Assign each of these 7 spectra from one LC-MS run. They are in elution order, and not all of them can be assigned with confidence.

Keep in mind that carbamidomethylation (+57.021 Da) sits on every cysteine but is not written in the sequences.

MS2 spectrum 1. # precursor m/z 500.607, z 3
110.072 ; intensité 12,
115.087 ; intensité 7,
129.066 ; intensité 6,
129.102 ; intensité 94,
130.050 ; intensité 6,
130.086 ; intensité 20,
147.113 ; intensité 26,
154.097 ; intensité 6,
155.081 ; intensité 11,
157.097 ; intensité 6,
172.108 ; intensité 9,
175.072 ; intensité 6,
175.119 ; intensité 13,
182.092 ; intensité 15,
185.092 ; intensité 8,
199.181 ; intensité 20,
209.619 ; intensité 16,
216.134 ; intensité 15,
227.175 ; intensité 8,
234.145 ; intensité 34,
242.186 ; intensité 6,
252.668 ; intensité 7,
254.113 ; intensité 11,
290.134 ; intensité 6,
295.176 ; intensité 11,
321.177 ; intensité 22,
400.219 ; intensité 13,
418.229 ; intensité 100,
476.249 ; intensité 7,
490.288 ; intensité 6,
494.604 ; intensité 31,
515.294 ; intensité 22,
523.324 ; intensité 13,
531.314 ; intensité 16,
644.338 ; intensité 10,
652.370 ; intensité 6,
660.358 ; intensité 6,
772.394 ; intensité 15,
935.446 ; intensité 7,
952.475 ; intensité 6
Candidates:
* QAIKVEGNELPSSK, probability 0.90
Modifications: none; Elemental formula: C64H110N18O23
Assignments:
110.072 ; intensité 12 [unknown],
115.087 ; intensité 7 [unknown],
129.066 ; intensité 6 [unknown],
129.102 ; intensité 94 [y1-H2O],
130.050 ; intensité 6 [unknown],
130.086 ; intensité 20 [y1-NH3],
147.113 ; intensité 26 [y1],
154.097 ; intensité 6 [unknown],
155.081 ; intensité 11 [unknown],
157.097 ; intensité 6 [int(PS-CO)],
172.108 ; intensité 9 [a2],
175.072 ; intensité 6 [int(SS)],
175.119 ; intensité 13 [unknown],
182.092 ; intensité 15 [b2-H2O],
185.092 ; intensité 8 [int(PS)],
199.181 ; intensité 20 [unknown],
209.619 ; intensité 16 [y4++],
216.134 ; intensité 15 [y2-H2O],
227.175 ; intensité 8 [unknown],
234.145 ; intensité 34 [y2],
242.186 ; intensité 6 [int(IK)],
252.668 ; intensité 7 [unknown],
254.113 ; intensité 11 [unknown],
290.134 ; intensité 6 [unknown],
295.176 ; intensité 11 [b3-H2O],
321.177 ; intensité 22 [y3],
400.219 ; intensité 13 [y4-H2O],
418.229 ; intensité 100 [y4],
476.249 ; intensité 7 [b9-H2O++],
490.288 ; intensité 6 [unknown],
494.604 ; intensité 31 [parent-H2O+++],
515.294 ; intensité 22 [unknown],
523.324 ; intensité 13 [b5-NH3],
531.314 ; intensité 16 [y5],
644.338 ; intensité 10 [unknown],
652.370 ; intensité 6 [b6-NH3],
660.358 ; intensité 6 [y6],
772.394 ; intensité 15 [unknown],
935.446 ; intensité 7 [unknown],
952.475 ; intensité 6 [b9-NH3]

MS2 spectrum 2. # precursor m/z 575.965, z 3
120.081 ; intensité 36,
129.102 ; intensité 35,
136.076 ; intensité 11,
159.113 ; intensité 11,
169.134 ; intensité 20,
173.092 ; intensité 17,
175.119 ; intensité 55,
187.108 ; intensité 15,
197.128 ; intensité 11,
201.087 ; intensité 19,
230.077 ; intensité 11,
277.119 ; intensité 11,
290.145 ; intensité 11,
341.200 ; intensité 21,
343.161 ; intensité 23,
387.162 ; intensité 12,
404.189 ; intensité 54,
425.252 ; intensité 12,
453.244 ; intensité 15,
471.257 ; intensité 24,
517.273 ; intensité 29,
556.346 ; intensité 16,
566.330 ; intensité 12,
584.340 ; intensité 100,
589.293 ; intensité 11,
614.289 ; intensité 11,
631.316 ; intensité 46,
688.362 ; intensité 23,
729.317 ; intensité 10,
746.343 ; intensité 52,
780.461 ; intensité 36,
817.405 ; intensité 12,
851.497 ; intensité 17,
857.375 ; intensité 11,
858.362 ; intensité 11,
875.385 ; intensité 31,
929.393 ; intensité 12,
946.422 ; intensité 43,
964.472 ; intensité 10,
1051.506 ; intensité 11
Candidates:
* KINDLPVAEDNINDR, probability 0.99
Modifications: none; Elemental formula: C72H120N22O27
Assignments:
120.081 ; intensité 36 [unknown],
129.102 ; intensité 35 [unknown],
136.076 ; intensité 11 [unknown],
159.113 ; intensité 11 [unknown],
169.134 ; intensité 20 [int(PV-CO)],
173.092 ; intensité 17 [int(AE-CO)],
175.119 ; intensité 55 [y1],
187.108 ; intensité 15 [unknown],
197.128 ; intensité 11 [int(PV)],
201.087 ; intensité 19 [int(AE)],
230.077 ; intensité 11 [int(ND)],
277.119 ; intensité 11 [unknown],
290.145 ; intensité 11 [y2],
341.200 ; intensité 21 [b6++],
343.161 ; intensité 23 [int(IND)],
387.162 ; intensité 12 [y3-NH3],
404.189 ; intensité 54 [y3],
425.252 ; intensité 12 [unknown],
453.244 ; intensité 15 [b4-H2O],
471.257 ; intensité 24 [b4],
517.273 ; intensité 29 [y4],
556.346 ; intensité 16 [a5],
566.330 ; intensité 12 [b5-H2O],
584.340 ; intensité 100 [b5],
589.293 ; intensité 11 [unknown],
614.289 ; intensité 11 [y5-NH3],
631.316 ; intensité 46 [y5],
688.362 ; intensité 23 [unknown],
729.317 ; intensité 10 [y6-NH3],
746.343 ; intensité 52 [y6],
780.461 ; intensité 36 [b7],
817.405 ; intensité 12 [unknown],
851.497 ; intensité 17 [b8],
857.375 ; intensité 11 [y7-H2O],
858.362 ; intensité 11 [y7-NH3],
875.385 ; intensité 31 [y7],
929.393 ; intensité 12 [y8-NH3],
946.422 ; intensité 43 [y8],
964.472 ; intensité 10 [unknown],
1051.506 ; intensité 11 [unknown]

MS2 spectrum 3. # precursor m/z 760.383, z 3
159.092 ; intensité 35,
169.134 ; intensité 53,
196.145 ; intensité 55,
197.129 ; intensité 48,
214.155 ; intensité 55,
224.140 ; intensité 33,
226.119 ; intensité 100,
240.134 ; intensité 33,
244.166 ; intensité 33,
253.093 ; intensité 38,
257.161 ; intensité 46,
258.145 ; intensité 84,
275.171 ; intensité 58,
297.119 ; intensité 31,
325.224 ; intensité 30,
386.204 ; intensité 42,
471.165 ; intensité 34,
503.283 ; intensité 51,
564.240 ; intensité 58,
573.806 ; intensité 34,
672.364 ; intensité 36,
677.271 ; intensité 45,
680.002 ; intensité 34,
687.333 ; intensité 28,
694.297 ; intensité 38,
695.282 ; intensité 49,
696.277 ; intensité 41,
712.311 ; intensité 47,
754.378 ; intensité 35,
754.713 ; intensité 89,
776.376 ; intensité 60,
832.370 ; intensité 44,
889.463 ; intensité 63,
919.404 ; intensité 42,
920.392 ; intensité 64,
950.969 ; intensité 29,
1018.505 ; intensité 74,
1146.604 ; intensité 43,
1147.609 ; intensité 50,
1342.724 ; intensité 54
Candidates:
* QIHDSMPQPVKELGTDVEQK, probability 0.90
Modifications: none; Elemental formula: C97H159N27O34S
Assignments:
159.092 ; intensité 35 [unknown],
169.134 ; intensité 53 [int(PV-CO)],
196.145 ; intensité 55 [unknown],
197.129 ; intensité 48 [int(PV)],
214.155 ; intensité 55 [a2],
224.140 ; intensité 33 [b2-H2O],
226.119 ; intensité 100 [int(PQ)],
240.134 ; intensité 33 [unknown],
244.166 ; intensité 33 [unknown],
253.093 ; intensité 38 [int(HD)],
257.161 ; intensité 46 [y2-H2O],
258.145 ; intensité 84 [y2-NH3],
275.171 ; intensité 58 [y2],
297.119 ; intensité 31 [unknown],
325.224 ; intensité 30 [int(PVK)],
386.204 ; intensité 42 [y3-H2O],
471.165 ; intensité 34 [int(HDSM)],
503.283 ; intensité 51 [y4],
564.240 ; intensité 58 [b5-NH3],
573.806 ; intensité 34 [y10++],
672.364 ; intensité 36 [unknown],
677.271 ; intensité 45 [unknown],
680.002 ; intensité 34 [y18+++],
687.333 ; intensité 28 [b12-NH3++],
694.297 ; intensité 38 [b6-H2O],
695.282 ; intensité 49 [b6-NH3],
696.277 ; intensité 41 [unknown],
712.311 ; intensité 47 [b6],
754.378 ; intensité 35 [parent-H2O+++],
754.713 ; intensité 89 [parent-NH3+++],
776.376 ; intensité 60 [y7],
832.370 ; intensité 44 [unknown],
889.463 ; intensité 63 [y8],
919.404 ; intensité 42 [b8-H2O],
920.392 ; intensité 64 [b8-NH3],
950.969 ; intensité 29 [y17++],
1018.505 ; intensité 74 [y9],
1146.604 ; intensité 43 [y10],
1147.609 ; intensité 50 [y10 iso1],
1342.724 ; intensité 54 [y12]

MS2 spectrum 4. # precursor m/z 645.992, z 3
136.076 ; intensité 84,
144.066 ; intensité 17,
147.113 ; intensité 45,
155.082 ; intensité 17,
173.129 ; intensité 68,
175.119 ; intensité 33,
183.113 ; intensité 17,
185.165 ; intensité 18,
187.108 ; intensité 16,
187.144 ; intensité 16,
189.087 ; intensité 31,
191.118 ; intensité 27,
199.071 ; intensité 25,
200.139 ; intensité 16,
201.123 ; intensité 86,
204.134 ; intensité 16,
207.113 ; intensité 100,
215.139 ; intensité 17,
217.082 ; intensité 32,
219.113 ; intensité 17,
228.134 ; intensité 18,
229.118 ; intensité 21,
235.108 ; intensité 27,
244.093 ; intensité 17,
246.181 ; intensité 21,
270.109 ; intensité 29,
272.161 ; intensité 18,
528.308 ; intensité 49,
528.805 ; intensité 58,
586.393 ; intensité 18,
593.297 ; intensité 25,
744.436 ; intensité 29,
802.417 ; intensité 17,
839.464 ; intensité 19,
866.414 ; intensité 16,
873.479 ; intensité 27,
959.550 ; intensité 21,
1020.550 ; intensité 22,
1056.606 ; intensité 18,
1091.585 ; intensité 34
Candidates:
* VGQQVTAGDTLCIVEAM(ox)K, probability 0.60
Assignments:
136.076 ; intensité 84 [unknown],
144.066 ; intensité 17 [unknown],
147.113 ; intensité 45 [y1],
155.082 ; intensité 17 [unknown],
173.129 ; intensité 68 [unknown],
175.119 ; intensité 33 [unknown],
183.113 ; intensité 17 [unknown],
185.165 ; intensité 18 [unknown],
187.108 ; intensité 16 [unknown],
187.144 ; intensité 16 [unknown],
189.087 ; intensité 31 [unknown],
191.118 ; intensité 27 [unknown],
199.071 ; intensité 25 [unknown],
200.139 ; intensité 16 [unknown],
201.123 ; intensité 86 [unknown],
204.134 ; intensité 16 [unknown],
207.113 ; intensité 100 [unknown],
215.139 ; intensité 17 [unknown],
217.082 ; intensité 32 [unknown],
219.113 ; intensité 17 [unknown],
228.134 ; intensité 18 [unknown],
229.118 ; intensité 21 [unknown],
235.108 ; intensité 27 [unknown],
244.093 ; intensité 17 [unknown],
246.181 ; intensité 21 [unknown],
270.109 ; intensité 29 [unknown],
272.161 ; intensité 18 [unknown],
528.308 ; intensité 49 [unknown],
528.805 ; intensité 58 [unknown],
586.393 ; intensité 18 [unknown],
593.297 ; intensité 25 [y5],
744.436 ; intensité 29 [unknown],
802.417 ; intensité 17 [y7-CH4SO],
839.464 ; intensité 19 [unknown],
866.414 ; intensité 16 [y7],
873.479 ; intensité 27 [unknown],
959.550 ; intensité 21 [unknown],
1020.550 ; intensité 22 [unknown],
1056.606 ; intensité 18 [unknown],
1091.585 ; intensité 34 [unknown]

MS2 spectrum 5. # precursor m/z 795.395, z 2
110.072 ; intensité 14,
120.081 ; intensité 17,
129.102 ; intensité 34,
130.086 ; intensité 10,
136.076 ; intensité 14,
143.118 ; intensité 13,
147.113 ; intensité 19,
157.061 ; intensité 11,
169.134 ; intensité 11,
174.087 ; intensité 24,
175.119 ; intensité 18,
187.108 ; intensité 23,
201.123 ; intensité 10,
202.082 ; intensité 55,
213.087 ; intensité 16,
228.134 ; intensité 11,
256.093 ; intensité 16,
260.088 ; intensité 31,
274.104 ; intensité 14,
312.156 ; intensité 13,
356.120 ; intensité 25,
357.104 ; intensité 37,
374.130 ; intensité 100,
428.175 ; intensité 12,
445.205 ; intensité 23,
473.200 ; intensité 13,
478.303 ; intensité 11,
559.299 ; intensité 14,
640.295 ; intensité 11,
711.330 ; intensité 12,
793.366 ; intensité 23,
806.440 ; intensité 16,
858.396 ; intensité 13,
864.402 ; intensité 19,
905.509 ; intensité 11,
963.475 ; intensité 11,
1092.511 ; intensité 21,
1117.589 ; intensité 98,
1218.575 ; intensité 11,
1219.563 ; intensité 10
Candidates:
* NSGDVPDVAQEAFIK, probability 0.99
Modifications: none; Elemental formula: C69H108N18O25
Assignments:
110.072 ; intensité 14 [unknown],
120.081 ; intensité 17 [F immonium],
129.102 ; intensité 34 [y1-H2O],
130.086 ; intensité 10 [y1-NH3],
136.076 ; intensité 14 [unknown],
143.118 ; intensité 13 [unknown],
147.113 ; intensité 19 [y1],
157.061 ; intensité 11 [unknown],
169.134 ; intensité 11 [unknown],
174.087 ; intensité 24 [a2],
175.119 ; intensité 18 [unknown],
187.108 ; intensité 23 [unknown],
201.123 ; intensité 10 [unknown],
202.082 ; intensité 55 [b2],
213.087 ; intensité 16 [int(PD)],
228.134 ; intensité 11 [unknown],
256.093 ; intensité 16 [unknown],
260.088 ; intensité 31 [int(SGD)],
274.104 ; intensité 14 [unknown],
312.156 ; intensité 13 [int(DVP)],
356.120 ; intensité 25 [b4-H2O],
357.104 ; intensité 37 [b4-NH3],
374.130 ; intensité 100 [b4],
428.175 ; intensité 12 [unknown],
445.205 ; intensité 23 [a5],
473.200 ; intensité 13 [b5],
478.303 ; intensité 11 [y4],
559.299 ; intensité 14 [y10++],
640.295 ; intensité 11 [int(PDVAQE)],
711.330 ; intensité 12 [unknown],
793.366 ; intensité 23 [unknown],
806.440 ; intensité 16 [y7],
858.396 ; intensité 13 [unknown],
864.402 ; intensité 19 [unknown],
905.509 ; intensité 11 [y8],
963.475 ; intensité 11 [unknown],
1092.511 ; intensité 21 [unknown],
1117.589 ; intensité 98 [y10],
1218.575 ; intensité 11 [unknown],
1219.563 ; intensité 10 [unknown]

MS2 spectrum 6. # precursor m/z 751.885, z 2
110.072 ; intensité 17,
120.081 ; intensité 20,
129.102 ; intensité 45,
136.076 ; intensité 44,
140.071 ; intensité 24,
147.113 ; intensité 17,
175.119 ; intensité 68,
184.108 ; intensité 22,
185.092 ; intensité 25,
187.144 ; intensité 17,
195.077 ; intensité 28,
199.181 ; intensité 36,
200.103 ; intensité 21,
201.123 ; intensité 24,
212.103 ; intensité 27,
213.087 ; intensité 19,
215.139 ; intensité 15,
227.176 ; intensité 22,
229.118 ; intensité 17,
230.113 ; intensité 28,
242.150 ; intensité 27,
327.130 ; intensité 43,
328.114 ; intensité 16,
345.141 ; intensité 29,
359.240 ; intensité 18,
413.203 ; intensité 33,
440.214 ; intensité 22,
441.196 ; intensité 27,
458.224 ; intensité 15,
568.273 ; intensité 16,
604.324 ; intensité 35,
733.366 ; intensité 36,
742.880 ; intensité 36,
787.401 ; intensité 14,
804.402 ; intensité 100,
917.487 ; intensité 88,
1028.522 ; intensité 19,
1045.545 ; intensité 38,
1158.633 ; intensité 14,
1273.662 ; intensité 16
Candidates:
* QTDLQLAENMAIR, probability 0.99
Modifications: none; Elemental formula: C62H107N19O22S
Assignments:
110.072 ; intensité 17 [unknown],
120.081 ; intensité 20 [unknown],
129.102 ; intensité 45 [unknown],
136.076 ; intensité 44 [unknown],
140.071 ; intensité 24 [unknown],
147.113 ; intensité 17 [unknown],
175.119 ; intensité 68 [y1],
184.108 ; intensité 22 [unknown],
185.092 ; intensité 25 [unknown],
187.144 ; intensité 17 [unknown],
195.077 ; intensité 28 [unknown],
199.181 ; intensité 36 [unknown],
200.103 ; intensité 21 [unknown],
201.123 ; intensité 24 [int(DL-CO)],
212.103 ; intensité 27 [b2-H2O],
213.087 ; intensité 19 [b2-NH3],
215.139 ; intensité 15 [unknown],
227.176 ; intensité 22 [unknown],
229.118 ; intensité 17 [int(DL)],
230.113 ; intensité 28 [b2],
242.150 ; intensité 27 [int(LQ)],
327.130 ; intensité 43 [b3-H2O],
328.114 ; intensité 16 [b3-NH3],
345.141 ; intensité 29 [b3],
359.240 ; intensité 18 [y3],
413.203 ; intensité 33 [unknown],
440.214 ; intensité 22 [b4-H2O],
441.196 ; intensité 27 [b4-NH3],
458.224 ; intensité 15 [b4],
568.273 ; intensité 16 [b5-H2O],
604.324 ; intensité 35 [y5],
733.366 ; intensité 36 [y6],
742.880 ; intensité 36 [parent-H2O++],
787.401 ; intensité 14 [unknown],
804.402 ; intensité 100 [y7],
917.487 ; intensité 88 [y8],
1028.522 ; intensité 19 [y9-NH3],
1045.545 ; intensité 38 [y9],
1158.633 ; intensité 14 [y10],
1273.662 ; intensité 16 [y11]

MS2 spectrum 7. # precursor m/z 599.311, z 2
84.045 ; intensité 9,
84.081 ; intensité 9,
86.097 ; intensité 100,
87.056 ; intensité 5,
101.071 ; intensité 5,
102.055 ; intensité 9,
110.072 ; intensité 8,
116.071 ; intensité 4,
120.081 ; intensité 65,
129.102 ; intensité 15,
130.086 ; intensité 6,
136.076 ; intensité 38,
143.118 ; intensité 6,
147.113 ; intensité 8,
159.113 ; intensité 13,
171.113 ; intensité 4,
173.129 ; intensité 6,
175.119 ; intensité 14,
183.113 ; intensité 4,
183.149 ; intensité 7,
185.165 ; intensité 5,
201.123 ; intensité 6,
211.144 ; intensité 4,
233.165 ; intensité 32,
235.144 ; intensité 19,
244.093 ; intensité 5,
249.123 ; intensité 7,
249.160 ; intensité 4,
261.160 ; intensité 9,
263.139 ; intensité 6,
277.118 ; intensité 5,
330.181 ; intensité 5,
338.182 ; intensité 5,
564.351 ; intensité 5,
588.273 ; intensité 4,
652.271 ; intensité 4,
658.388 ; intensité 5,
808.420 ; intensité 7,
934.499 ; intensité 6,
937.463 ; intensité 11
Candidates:
* LFEEDLIYR, probability 0.99
Modifications: none; Elemental formula: C56H84N12O17
Assignments:
84.045 ; intensité 9 [E-H2O immonium],
84.081 ; intensité 9 [unknown],
86.097 ; intensité 100 [L/I immonium],
87.056 ; intensité 5 [unknown],
101.071 ; intensité 5 [unknown],
102.055 ; intensité 9 [E immonium],
110.072 ; intensité 8 [unknown],
116.071 ; intensité 4 [unknown],
120.081 ; intensité 65 [F immonium],
129.102 ; intensité 15 [unknown],
130.086 ; intensité 6 [unknown],
136.076 ; intensité 38 [Y immonium],
143.118 ; intensité 6 [unknown],
147.113 ; intensité 8 [unknown],
159.113 ; intensité 13 [unknown],
171.113 ; intensité 4 [unknown],
173.129 ; intensité 6 [unknown],
175.119 ; intensité 14 [y1],
183.113 ; intensité 4 [unknown],
183.149 ; intensité 7 [unknown],
185.165 ; intensité 5 [unknown],
201.123 ; intensité 6 [unknown],
211.144 ; intensité 4 [unknown],
233.165 ; intensité 32 [a2],
235.144 ; intensité 19 [unknown],
244.093 ; intensité 5 [unknown],
249.123 ; intensité 7 [int(FE-CO)],
249.160 ; intensité 4 [unknown],
261.160 ; intensité 9 [b2],
263.139 ; intensité 6 [unknown],
277.118 ; intensité 5 [int(FE)],
330.181 ; intensité 5 [unknown],
338.182 ; intensité 5 [y2],
564.351 ; intensité 5 [y4],
588.273 ; intensité 4 [unknown],
652.271 ; intensité 4 [unknown],
658.388 ; intensité 5 [unknown],
808.420 ; intensité 7 [y6],
934.499 ; intensité 6 [unknown],
937.463 ; intensité 11 [y7]

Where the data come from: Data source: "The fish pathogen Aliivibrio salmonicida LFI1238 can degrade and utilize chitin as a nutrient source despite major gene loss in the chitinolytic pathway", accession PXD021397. Sample: Aliivibrio salmonicida LFI1238. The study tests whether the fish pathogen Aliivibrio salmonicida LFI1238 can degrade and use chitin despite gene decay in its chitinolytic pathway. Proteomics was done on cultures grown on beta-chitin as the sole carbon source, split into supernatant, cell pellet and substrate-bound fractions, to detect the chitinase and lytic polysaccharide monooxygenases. Cultures in minimal medium with 1% beta-chitin harvested at mid-exponential phase; supernatant, pellet and chitin-bound fractions; BugBuster lysis, TCA precipitation, short SDS-gel cleanup, in-gel trypsin digestion, C18 ZipTip; label-free LC-MS/MS on Q Exactive. The sample was digested using trypsin. The mass spectrometer used was Q Exactive, with HCD as the fragmentation method.